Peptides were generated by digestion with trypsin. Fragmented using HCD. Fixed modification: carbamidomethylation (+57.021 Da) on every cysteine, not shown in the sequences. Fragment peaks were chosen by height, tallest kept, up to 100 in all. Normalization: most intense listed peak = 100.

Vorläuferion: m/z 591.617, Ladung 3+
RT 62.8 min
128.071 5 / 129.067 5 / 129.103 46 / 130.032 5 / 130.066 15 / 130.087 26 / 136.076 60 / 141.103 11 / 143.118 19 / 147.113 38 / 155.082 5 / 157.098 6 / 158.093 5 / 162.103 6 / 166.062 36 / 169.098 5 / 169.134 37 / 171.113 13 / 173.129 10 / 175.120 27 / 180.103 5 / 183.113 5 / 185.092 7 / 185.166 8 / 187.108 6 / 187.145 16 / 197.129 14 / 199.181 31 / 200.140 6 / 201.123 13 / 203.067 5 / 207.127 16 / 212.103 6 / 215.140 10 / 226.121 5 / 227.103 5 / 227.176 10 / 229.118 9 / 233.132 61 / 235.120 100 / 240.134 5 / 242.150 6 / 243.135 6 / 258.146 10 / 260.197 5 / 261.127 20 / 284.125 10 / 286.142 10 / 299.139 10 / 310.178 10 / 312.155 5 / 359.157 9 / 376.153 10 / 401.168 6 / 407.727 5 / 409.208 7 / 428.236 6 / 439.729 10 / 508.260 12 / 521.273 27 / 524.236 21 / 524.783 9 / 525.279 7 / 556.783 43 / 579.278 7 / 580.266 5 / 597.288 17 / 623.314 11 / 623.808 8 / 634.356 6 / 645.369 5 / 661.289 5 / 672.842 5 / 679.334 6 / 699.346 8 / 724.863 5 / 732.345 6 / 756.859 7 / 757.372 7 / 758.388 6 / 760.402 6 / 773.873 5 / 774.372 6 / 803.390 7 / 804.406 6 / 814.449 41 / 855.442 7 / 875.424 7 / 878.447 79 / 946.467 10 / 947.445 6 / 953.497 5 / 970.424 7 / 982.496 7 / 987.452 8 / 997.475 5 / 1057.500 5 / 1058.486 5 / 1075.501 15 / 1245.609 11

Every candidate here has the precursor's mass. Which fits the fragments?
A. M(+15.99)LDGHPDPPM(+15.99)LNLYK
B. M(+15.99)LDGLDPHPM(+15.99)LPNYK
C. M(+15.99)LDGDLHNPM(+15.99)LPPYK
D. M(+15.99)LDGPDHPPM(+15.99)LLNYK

B; M(+15.99)LDGLDPHPM(+15.99)LPNYK. Matches among the b and y ions: 7 for A, 14 for B, 9 for C and 7 for D.

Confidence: almost certain
Fragment matches: 129.103 = y1-H2O | 130.087 = y1-NH3 | 136.076 = imm. Y | 147.113 = y1 | 197.129 = b2-CH4SO | 233.132 = a2 | 261.127 = b2 | 286.142 = internal LDG | 310.178 = y2 | 312.155 = b3-CH4SO | 376.153 = b3 | 401.168 = internal DGLD | 407.727 = y7-CH4SO^2 | 439.729 = y7^2 | 508.260 = y8^2 | 521.273 = y4 | 524.783 = y9-CH4SO^2 | 556.783 = y9^2 | 597.288 = b6-CH4SO | 634.356 = y5 | 661.289 = b6 | 699.346 = y12^2 | 724.863 = y13-CH4SO^2 | 732.345 = b13^2 | 756.859 = y13^2 | 804.406 = y14-H2O^2 | 814.449 = y7-CH4SO | 878.447 = y7